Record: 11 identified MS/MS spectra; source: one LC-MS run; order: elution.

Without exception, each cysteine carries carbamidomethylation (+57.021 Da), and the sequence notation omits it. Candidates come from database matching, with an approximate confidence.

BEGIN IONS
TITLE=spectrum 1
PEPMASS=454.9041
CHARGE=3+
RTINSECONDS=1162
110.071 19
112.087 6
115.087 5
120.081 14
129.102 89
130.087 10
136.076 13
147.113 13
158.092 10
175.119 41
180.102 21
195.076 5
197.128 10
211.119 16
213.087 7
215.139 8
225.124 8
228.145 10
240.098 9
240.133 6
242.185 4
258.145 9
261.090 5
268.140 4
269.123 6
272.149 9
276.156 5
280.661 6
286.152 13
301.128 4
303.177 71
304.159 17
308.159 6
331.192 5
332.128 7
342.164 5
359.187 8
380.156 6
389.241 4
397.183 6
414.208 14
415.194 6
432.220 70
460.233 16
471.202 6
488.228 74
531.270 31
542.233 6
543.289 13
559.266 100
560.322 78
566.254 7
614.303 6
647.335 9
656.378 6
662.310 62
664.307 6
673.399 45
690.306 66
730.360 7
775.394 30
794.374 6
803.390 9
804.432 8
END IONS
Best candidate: ARMEAMLKEQR
Estimated probability: 0.99
Observed mass: 1361.690 Da
Stretches of unproven order: A1-R2
Matched peaks: [(559.266, "b5"), (488.228, "b4"), (303.177, "y2"), (432.220, "y3"), (690.306, "b6"), (662.310, "a6"), (673.399, "y5"), (175.119, "y1"), (531.270, "a5"), (775.394, "a7"), (211.119, "b2-17"), (460.233, "a4"), (414.208, "y3-18"), (286.152, "y2-17"), (543.289, "y4-17"), (228.145, "b2"), (158.092, "y1-17"), (258.145, "KE internal"), (803.390, "b7"), (272.149, "y4-17(2+)"), (804.432, "y6"), (359.187, "b3"), (332.128, "MEA internal"), (415.194, "y3-17"), (542.233, "b5-17"), (471.202, "b4-17"), (656.378, "y5-17"), (240.133, "KE-18 internal"), (280.661, "y4(2+)"), (112.087, "immonium R-17"), (261.090, "ME internal"), (331.192, "a3"), (242.185, "LK internal")]

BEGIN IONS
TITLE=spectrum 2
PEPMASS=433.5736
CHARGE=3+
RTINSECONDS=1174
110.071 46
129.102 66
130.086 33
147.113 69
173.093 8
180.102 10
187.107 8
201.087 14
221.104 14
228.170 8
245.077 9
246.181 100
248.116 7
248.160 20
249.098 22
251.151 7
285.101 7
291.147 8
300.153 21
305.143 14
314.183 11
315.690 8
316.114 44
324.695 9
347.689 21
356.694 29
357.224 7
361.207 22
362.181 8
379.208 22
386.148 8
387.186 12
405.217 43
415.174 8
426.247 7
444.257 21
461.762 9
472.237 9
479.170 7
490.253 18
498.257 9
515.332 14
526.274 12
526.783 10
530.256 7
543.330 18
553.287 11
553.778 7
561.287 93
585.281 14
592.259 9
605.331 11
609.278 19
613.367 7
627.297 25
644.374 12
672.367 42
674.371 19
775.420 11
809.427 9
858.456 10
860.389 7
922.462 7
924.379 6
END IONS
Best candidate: RSLSVEHLETK
Estimated probability: 0.99
Observed mass: 1297.699 Da
Stretches of unproven order: R1-L3
Matched peaks: [(147.113, "y1"), (129.102, "y1-18"), (110.071, "immonium H"), (405.217, "b7(2+)"), (672.367, "b6"), (130.086, "y1-17"), (444.257, "b4"), (248.160, "y2"), (543.330, "b5"), (515.332, "a5"), (644.374, "a6"), (180.102, "y3-18(2+)"), (809.427, "b7"), (461.762, "b8(2+)"), (357.224, "b3"), (426.247, "b4-18")]

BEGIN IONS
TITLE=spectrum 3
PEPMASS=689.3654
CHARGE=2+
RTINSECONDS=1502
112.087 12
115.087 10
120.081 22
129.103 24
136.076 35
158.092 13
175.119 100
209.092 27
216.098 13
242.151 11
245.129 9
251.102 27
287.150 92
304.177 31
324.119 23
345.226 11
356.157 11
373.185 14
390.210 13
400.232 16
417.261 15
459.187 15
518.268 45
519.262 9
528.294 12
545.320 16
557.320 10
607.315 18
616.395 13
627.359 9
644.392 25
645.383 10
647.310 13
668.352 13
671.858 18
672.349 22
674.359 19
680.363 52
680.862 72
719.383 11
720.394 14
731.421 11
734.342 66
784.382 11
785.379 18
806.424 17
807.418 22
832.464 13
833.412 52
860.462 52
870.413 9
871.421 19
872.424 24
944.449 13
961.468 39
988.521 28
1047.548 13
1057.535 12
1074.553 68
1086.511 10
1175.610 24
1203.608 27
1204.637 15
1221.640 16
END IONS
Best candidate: FRLQVSEQSQR
Estimated probability: 0.99
Observed mass: 1376.716 Da
Stretches of unproven order: F1-R2, S9-Q10
Matched peaks: [(175.119, "y1"), (287.150, "b2-17"), (680.862, "p-18(2+)+i"), (1074.553, "y9"), (734.342, "y6"), (680.363, "p-18(2+)"), (833.412, "y7"), (860.462, "b7"), (518.268, "y4"), (961.468, "y8"), (304.177, "b2"), (988.521, "b8"), (1203.608, "b10"), (644.392, "b5"), (1175.610, "a10"), (120.081, "immonium F"), (607.315, "y10-17(2+)"), (400.232, "b3-17"), (545.320, "b4"), (417.261, "b3"), (373.185, "y3-17"), (158.092, "y1-17"), (216.098, "QS internal"), (647.310, "y5"), (390.210, "y3"), (616.395, "a5"), (944.449, "y8-17"), (832.464, "a7"), (528.294, "b4-17"), (112.087, "immonium R-17"), (1057.535, "b9-18"), (731.421, "b6"), (242.151, "LQ internal"), (627.359, "b5-17")]

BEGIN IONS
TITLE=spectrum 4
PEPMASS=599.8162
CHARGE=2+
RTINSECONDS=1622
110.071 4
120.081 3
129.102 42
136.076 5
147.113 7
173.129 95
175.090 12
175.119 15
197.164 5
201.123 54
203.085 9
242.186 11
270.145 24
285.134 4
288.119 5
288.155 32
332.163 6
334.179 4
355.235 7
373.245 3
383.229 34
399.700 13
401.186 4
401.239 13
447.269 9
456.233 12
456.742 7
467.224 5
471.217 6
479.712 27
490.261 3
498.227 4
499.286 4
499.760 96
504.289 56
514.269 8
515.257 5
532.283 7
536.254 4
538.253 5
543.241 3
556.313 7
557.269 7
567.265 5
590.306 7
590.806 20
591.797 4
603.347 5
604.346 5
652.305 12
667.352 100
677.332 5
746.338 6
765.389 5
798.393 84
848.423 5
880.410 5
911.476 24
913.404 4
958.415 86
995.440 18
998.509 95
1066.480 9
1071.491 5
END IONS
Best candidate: SISLMYGGSKR
Estimated probability: 0.99
Observed mass: 1197.618 Da
Stretches of unproven order: S1-I2, G8-K10
Matched peaks: [(667.352, "y6"), (499.760, "y9(2+)"), (173.129, "a2"), (998.509, "y9"), (798.393, "y7"), (504.289, "y5"), (201.123, "b2"), (383.229, "b4-18"), (288.155, "b3"), (911.476, "y8"), (270.145, "b3-18"), (590.806, "p-18(2+)"), (175.119, "y1"), (401.239, "b4"), (399.700, "y7(2+)"), (447.269, "y4"), (514.269, "b5-18"), (532.283, "b5"), (332.163, "SLM internal"), (136.076, "immonium Y"), (677.332, "b6-18"), (334.179, "y6(2+)"), (373.245, "a4")]

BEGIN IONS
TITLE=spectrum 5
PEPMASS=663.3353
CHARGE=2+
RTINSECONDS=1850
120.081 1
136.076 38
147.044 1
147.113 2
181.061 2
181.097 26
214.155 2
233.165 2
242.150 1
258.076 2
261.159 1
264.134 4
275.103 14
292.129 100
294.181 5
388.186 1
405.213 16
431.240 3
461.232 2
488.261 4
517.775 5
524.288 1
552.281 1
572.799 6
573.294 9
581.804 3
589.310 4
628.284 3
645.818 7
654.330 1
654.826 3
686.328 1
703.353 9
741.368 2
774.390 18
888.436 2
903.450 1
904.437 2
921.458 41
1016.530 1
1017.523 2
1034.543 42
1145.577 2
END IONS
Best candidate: YQIFANTGHFK
Estimated probability: 0.99
Observed mass: 1324.656 Da
Stretches of unproven order: none
Matched peaks: [(292.129, "b2"), (1034.543, "y9"), (921.458, "y8"), (136.076, "immonium Y"), (774.390, "y7"), (405.213, "b3"), (275.103, "b2-17"), (703.353, "y6"), (573.294, "y10-17(2+)"), (572.799, "y10-18(2+)"), (294.181, "y2"), (517.775, "y9(2+)"), (589.310, "y5"), (264.134, "a2"), (488.261, "y4"), (431.240, "y3"), (581.804, "y10(2+)"), (654.826, "p-17(2+)"), (147.113, "y1"), (1145.577, "y10-17"), (233.165, "IF-28 internal"), (1017.523, "y9-17"), (461.232, "y8(2+)"), (904.437, "y8-17"), (214.155, "QI-28 internal"), (261.159, "IF internal"), (1016.530, "y9-18"), (903.450, "y8-18"), (552.281, "b4"), (242.150, "QI internal"), (654.330, "p-18(2+)"), (120.081, "immonium F"), (388.186, "b3-17"), (686.328, "y6-17"), (524.288, "a4")]

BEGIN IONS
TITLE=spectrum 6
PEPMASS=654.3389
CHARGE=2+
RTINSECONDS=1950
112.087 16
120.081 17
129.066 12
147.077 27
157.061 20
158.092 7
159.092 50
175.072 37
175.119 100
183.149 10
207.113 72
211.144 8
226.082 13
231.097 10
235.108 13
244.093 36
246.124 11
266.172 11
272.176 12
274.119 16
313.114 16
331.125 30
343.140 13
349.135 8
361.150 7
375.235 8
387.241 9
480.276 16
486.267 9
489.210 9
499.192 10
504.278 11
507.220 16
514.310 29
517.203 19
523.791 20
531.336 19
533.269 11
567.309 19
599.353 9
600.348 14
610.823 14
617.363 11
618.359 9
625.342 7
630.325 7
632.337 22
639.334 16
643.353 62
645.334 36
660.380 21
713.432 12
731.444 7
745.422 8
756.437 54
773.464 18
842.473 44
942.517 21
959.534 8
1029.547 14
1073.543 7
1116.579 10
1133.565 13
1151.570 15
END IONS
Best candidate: SSSSWIESLRR
Estimated probability: 0.99
Observed mass: 1306.663 Da
Stretches of unproven order: S8-R10
Matched peaks: [(175.119, "y1"), (643.353, "y5-17"), (756.437, "y6-17"), (159.092, "immonium W"), (175.072, "b2"), (244.093, "b3-18"), (645.334, "p-18(2+)"), (331.125, "b4-18"), (514.310, "y4-17"), (147.077, "a2"), (660.380, "y5"), (942.517, "y7-17"), (157.061, "b2-18"), (523.791, "y8(2+)"), (567.309, "y9(2+)"), (517.203, "b5-18"), (531.336, "y4"), (773.464, "y6"), (480.276, "y7(2+)"), (274.119, "SW internal"), (112.087, "immonium R-17"), (1029.547, "y8-17"), (610.823, "y10(2+)"), (343.140, "SSW-18 internal"), (1133.565, "b10"), (246.124, "SW-28 internal"), (1116.579, "y9-17"), (486.267, "ESLR internal"), (959.534, "y7"), (349.135, "b4"), (158.092, "y1-17"), (361.150, "SSW internal")]
Likely interfering peptide: SFDDPIVQTER (2+), giving b2 235.108, y4 533.269, y5 632.337, y6 745.422, y7 842.473

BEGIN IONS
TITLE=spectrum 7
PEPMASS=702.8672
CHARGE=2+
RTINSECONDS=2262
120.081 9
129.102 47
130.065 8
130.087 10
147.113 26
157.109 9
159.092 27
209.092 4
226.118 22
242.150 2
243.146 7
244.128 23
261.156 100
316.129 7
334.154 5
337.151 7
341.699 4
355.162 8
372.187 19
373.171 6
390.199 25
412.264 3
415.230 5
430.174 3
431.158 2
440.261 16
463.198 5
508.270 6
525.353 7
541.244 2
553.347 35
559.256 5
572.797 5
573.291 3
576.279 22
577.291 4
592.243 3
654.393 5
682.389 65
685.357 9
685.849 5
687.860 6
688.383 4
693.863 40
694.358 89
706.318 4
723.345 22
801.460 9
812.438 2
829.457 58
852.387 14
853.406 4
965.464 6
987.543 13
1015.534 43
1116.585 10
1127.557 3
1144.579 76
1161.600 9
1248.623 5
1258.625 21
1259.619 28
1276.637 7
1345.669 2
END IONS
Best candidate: RSPVIEFWENK
Estimated probability: 0.99
Observed mass: 1403.720 Da
Stretches of unproven order: P3-V4
Matched peaks: [(261.156, "y2"), (694.358, "p-17(2+)"), (1144.579, "b9"), (682.389, "b6"), (829.457, "b7"), (129.102, "y1-18"), (1015.534, "b8"), (693.863, "p-18(2+)"), (553.347, "b5"), (1259.619, "b10+i"), (159.092, "immonium W"), (147.113, "y1"), (390.199, "y3"), (244.128, "y2-17"), (576.279, "y4"), (723.345, "y5"), (1258.625, "b10"), (372.187, "y3-18"), (440.261, "b4"), (852.387, "y6"), (987.543, "a8"), (1116.585, "a9"), (130.087, "y1-17"), (1161.600, "y9"), (801.460, "a7"), (120.081, "immonium F"), (243.146, "y2-18"), (525.353, "a5"), (316.129, "WE internal"), (508.270, "b8(2+)"), (373.171, "y3-17"), (965.464, "y7"), (334.154, "FW internal"), (463.198, "EFW internal"), (1248.623, "y10"), (572.797, "b9(2+)"), (415.230, "b7(2+)"), (654.393, "a6"), (559.256, "y4-17"), (706.318, "y5-17"), (341.699, "b6(2+)"), (412.264, "a4"), (1127.557, "b9-17"), (430.174, "WEN internal"), (592.243, "EFWE internal"), (812.438, "b7-17")]

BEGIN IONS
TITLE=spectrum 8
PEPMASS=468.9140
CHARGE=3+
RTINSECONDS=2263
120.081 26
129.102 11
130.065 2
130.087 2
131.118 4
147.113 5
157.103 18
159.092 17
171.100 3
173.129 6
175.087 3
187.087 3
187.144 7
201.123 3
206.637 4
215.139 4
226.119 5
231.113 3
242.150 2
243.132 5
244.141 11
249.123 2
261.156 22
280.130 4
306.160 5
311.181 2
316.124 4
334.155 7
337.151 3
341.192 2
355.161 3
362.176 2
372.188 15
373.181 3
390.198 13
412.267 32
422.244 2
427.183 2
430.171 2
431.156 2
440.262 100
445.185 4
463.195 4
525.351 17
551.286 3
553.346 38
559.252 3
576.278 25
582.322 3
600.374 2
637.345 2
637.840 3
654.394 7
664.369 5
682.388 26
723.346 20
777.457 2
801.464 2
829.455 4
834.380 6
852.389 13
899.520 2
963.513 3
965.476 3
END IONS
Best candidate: RSPVIEFWENK
Estimated probability: 0.99
Observed mass: 1403.720 Da
Stretches of unproven order: R1-S2
Matched peaks: [(440.262, "b4"), (553.346, "b5"), (412.267, "a4"), (682.388, "b6"), (120.081, "immonium F"), (576.278, "y4"), (261.156, "y2"), (723.346, "y5"), (525.351, "a5"), (159.092, "immonium W"), (372.188, "y3-18"), (852.389, "y6"), (390.198, "y3"), (244.141, "b2"), (129.102, "y1-18"), (334.155, "FW internal"), (654.394, "a6"), (834.380, "y6-18"), (306.160, "FW-28 internal"), (147.113, "y1"), (243.132, "IE internal"), (215.139, "IE-28 internal"), (445.185, "EFW-18 internal"), (463.195, "EFW internal"), (829.455, "b7"), (280.130, "y4-17(2+)"), (187.087, "y3-17(2+)"), (171.100, "b3(2+)"), (965.476, "y7"), (559.252, "y4-17"), (362.176, "y5(2+)"), (801.464, "a7"), (430.171, "WEN internal"), (341.192, "b3"), (130.087, "y1-17")]

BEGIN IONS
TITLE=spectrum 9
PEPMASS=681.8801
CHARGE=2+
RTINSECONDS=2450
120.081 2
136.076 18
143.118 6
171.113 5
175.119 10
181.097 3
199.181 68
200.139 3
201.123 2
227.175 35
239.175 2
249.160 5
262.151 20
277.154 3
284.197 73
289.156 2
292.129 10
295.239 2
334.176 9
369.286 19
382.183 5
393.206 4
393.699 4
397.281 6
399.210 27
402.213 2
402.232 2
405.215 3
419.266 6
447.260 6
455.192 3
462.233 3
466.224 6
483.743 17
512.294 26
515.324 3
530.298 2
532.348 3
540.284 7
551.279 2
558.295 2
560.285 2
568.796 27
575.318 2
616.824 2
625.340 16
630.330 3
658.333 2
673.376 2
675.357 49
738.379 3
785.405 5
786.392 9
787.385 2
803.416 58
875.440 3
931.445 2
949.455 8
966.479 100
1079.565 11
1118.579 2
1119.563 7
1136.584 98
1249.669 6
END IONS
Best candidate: LLGLYQYLHSR
Estimated probability: 0.99
Observed mass: 1361.746 Da
Stretches of unproven order: none
Matched peaks: [(966.479, "y7"), (1136.584, "y9"), (284.197, "b3"), (199.181, "a2"), (803.416, "y6"), (675.357, "y5"), (227.175, "b2"), (399.210, "y3"), (568.796, "y9(2+)"), (512.294, "y4"), (262.151, "y2"), (369.286, "a4"), (136.076, "immonium Y"), (483.743, "y7(2+)"), (625.340, "y10(2+)"), (1079.565, "y8"), (292.129, "YQ internal"), (175.119, "y1"), (334.176, "GLY internal"), (786.392, "y6-17"), (949.455, "y7-17"), (1119.563, "y9-17"), (540.284, "y8(2+)"), (143.118, "LG-28 internal"), (397.281, "b4"), (1249.669, "y10"), (447.260, "LGLY internal"), (249.160, "LY-28 internal"), (382.183, "y3-17"), (171.113, "LG internal"), (785.405, "y6-18"), (393.699, "y6-17(2+)"), (393.206, "y6-18(2+)"), (277.154, "LY internal"), (462.233, "GLYQ internal"), (405.215, "LYQ internal"), (455.192, "YQY internal"), (616.824, "y10-17(2+)"), (658.333, "y5-17"), (1118.579, "y9-18"), (560.285, "y9-17(2+)"), (402.213, "y6(2+)")]

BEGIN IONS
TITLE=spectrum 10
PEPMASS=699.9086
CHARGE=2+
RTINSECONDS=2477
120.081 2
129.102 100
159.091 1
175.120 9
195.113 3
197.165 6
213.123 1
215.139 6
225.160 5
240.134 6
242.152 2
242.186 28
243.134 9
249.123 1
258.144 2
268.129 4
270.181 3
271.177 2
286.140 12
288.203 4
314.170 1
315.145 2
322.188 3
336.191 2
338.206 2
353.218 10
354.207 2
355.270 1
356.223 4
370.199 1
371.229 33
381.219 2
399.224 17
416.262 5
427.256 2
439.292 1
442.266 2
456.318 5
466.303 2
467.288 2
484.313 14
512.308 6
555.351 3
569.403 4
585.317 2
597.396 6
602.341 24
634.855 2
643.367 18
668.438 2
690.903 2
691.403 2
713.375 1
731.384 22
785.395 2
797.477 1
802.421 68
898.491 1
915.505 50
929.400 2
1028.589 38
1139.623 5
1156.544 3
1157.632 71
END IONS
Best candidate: LKELLAEWQLR
Estimated probability: 0.99
Observed mass: 1397.803 Da
Stretches of unproven order: none
Matched peaks: [(1157.632, "y9"), (802.421, "y6"), (915.505, "y7"), (1028.589, "y8"), (371.229, "b3"), (242.186, "b2"), (602.341, "y4"), (731.384, "y5"), (643.367, "y10(2+)"), (484.313, "b4"), (353.218, "b3-18"), (175.120, "y1"), (243.134, "EL internal"), (240.134, "KE-18 internal"), (215.139, "EL-28 internal"), (597.396, "b5"), (1139.623, "y9-18"), (416.262, "y3"), (225.160, "b2-17"), (456.318, "a4"), (288.203, "y2"), (569.403, "a5"), (585.317, "y4-17"), (315.145, "WQ internal"), (242.152, "QL internal"), (466.303, "b4-18"), (258.144, "KE internal"), (668.438, "b6"), (427.256, "ELLA internal"), (634.855, "y10-17(2+)"), (785.395, "y6-17"), (691.403, "p-18(2+)+i"), (467.288, "b4-17"), (271.177, "y2-17"), (690.903, "p-18(2+)"), (713.375, "y5-18"), (159.091, "immonium W"), (797.477, "b7"), (314.170, "LAE internal")]

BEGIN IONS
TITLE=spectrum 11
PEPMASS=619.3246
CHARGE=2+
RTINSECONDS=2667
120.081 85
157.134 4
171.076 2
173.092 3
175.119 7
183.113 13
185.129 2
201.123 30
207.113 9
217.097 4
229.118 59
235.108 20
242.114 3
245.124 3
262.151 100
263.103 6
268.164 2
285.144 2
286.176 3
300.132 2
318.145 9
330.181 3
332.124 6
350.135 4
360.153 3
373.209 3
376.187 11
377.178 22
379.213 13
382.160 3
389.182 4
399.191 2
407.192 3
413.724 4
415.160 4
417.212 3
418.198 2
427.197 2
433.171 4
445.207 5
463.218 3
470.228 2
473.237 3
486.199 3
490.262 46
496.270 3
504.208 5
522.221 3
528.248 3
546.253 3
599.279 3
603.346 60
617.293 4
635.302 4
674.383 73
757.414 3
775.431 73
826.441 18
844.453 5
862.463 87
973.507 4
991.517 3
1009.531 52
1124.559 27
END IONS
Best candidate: LDFSTAILDSR
Estimated probability: 0.99
Observed mass: 1236.635 Da
Stretches of unproven order: none
Matched peaks: [(262.151, "y2"), (862.463, "y8"), (120.081, "immonium F"), (674.383, "y6"), (775.431, "y7"), (603.346, "y5"), (229.118, "b2"), (1009.531, "y9"), (490.262, "y4"), (201.123, "a2"), (1124.559, "y10"), (377.178, "y3"), (235.108, "FS internal"), (379.213, "y7-18(2+)"), (376.187, "b3"), (207.113, "FS-28 internal"), (175.119, "y1"), (263.103, "DF internal"), (332.124, "DFS-18 internal"), (844.453, "y8-18"), (445.207, "b4-18"), (157.134, "AI-28 internal"), (350.135, "DFS internal"), (635.302, "b6"), (617.293, "b6-18"), (217.097, "FS-18 internal"), (463.218, "b4"), (473.237, "y4-17"), (991.517, "y9-18"), (546.253, "b5-18"), (757.414, "y7-18"), (360.153, "y3-17"), (407.192, "FSTA internal"), (373.209, "STAI internal"), (245.124, "y2-17"), (173.092, "TA internal"), (286.176, "TAI internal"), (185.129, "AI internal"), (268.164, "TAI-18 internal")]

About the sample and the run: Sample conditions: run type: standard. Fragmented by HCD. The peptides are synthetic standards.